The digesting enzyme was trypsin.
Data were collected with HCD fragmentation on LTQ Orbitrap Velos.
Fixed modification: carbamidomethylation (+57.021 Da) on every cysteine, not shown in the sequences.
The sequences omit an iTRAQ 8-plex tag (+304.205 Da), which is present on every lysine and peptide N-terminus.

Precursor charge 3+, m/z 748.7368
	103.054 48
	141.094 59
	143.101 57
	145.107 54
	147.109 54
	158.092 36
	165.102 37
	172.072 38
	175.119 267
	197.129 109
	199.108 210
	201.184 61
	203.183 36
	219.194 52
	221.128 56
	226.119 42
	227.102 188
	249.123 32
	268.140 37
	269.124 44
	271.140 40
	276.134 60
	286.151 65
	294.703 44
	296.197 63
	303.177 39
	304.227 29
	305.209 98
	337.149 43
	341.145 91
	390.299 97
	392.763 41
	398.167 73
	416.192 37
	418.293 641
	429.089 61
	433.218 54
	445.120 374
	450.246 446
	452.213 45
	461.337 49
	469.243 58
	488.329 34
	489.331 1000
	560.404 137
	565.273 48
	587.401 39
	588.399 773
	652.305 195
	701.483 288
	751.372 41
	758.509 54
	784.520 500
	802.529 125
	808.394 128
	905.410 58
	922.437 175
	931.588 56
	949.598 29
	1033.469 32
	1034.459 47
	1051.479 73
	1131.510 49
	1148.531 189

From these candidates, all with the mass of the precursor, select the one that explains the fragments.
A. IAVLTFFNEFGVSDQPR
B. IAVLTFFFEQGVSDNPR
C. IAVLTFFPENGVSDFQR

Candidate C, IAVLTFFPENGVSDFQR. Ion matches (b and y): 9 for A, 8 for B and 16 for C.

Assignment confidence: almost certain, 99%
Annotated peaks: y1-NH3 158.09, NG internal 172.07, y1 175.12, PE-CO internal 199.11, TF-CO internal 221.13, PE internal 227.10, TF internal 249.12, NGV internal 271.14, FQ internal 276.13, y2-NH3 286.15, y2 303.18, tag ion 305.21, PEN internal 341.15, a1 390.30, PENG internal 398.17, b1 418.29, y3-NH3 433.22, y3 450.25, a2 461.34, b2 489.33, a3 560.40, y4 565.27, b3 588.40, y5 652.31, b4 701.48, y6 751.37, b5-H2O 784.52, b5 802.53, y7 808.39, y8-NH3 905.41, y8 922.44, b6-H2O 931.59, b6 949.60, y9-H2O 1033.47, y9-NH3 1034.46, y9 1051.48, y10-NH3 1131.51, y10 1148.53